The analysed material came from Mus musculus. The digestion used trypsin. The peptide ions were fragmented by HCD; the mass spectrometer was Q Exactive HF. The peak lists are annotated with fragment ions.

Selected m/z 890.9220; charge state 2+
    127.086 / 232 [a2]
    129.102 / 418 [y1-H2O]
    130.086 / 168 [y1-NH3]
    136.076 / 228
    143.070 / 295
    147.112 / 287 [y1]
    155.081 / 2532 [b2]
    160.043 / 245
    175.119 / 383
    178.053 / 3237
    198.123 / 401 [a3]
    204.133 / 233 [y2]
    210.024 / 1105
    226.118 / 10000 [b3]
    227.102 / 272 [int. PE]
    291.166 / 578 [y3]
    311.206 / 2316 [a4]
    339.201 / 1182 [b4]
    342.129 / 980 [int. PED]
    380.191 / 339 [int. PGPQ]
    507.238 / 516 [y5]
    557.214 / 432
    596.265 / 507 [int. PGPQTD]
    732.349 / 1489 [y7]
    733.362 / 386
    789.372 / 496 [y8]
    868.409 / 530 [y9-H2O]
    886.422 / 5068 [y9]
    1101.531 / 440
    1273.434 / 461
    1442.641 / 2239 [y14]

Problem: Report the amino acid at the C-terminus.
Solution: Lysine (K).

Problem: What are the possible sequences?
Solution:
#1 PGALPEDTNPGPQTDSGK (confident, 99%)